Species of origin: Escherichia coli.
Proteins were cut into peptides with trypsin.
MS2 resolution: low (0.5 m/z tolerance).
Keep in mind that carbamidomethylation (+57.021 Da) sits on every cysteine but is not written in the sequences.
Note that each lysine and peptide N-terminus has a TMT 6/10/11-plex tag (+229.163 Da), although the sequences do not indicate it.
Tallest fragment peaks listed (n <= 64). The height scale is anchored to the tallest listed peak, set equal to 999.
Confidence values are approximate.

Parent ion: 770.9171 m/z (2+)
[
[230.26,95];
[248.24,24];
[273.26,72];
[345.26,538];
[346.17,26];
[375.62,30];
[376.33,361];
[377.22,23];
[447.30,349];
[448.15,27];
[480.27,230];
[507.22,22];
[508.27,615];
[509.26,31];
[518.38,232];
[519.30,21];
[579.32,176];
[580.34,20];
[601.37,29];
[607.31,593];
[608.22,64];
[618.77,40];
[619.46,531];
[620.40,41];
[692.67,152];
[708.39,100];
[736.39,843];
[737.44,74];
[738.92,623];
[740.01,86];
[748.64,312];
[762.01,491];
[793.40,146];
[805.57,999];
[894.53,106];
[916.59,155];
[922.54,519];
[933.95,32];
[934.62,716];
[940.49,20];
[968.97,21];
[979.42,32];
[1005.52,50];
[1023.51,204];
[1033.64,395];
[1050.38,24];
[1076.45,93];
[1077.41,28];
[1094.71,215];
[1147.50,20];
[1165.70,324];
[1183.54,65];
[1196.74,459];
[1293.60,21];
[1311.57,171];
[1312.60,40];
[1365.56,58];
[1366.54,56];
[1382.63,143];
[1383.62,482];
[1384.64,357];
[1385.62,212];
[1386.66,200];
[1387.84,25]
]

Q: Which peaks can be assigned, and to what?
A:
376.33	y1+ +K
447.30	y2+ +A
518.38	y3+ +A
619.46	y4+ +T
748.64	y5+ +E
805.57	y6+ +G
934.62	y7+ +E
1033.64	y8+ +V
1196.74	y9+ +Y
345.26	b1+ +D
508.27	b2+ +Y
607.31	b3+ +V
736.39	b4+ +E
793.40	b5+ +G
922.54	b6+ +E
1023.51	b7+ +T
1094.71	b8+ +A
1165.70	b9+ +A
601.37	y4-H2O+
916.59	y7-H2O+
1005.52	b7-H2O+
1076.45	b8-H2O+
1147.50	b9-H2O+
480.27	a2+
579.32	a3+
708.39	a4+
894.53	a6+
762.01	p-H2O++
377.22	y1+ iso1
448.15	y2+ iso1
509.26	b2+ iso1
519.30	y3+ iso1
608.22	b3+ iso1
620.40	y4+ iso1
737.44	b4+ iso1
1077.41	b8-H2O+ iso1

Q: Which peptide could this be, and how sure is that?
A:
  DYVEGETAAK, very strong, 99%

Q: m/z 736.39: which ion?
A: Ion b4+ is the peak at m/z 736.39: the first 4 residues (DYVE), charge 1+.

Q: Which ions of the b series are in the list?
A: b1, b2, b3, b4, b5, b6, b7, b8 and b9.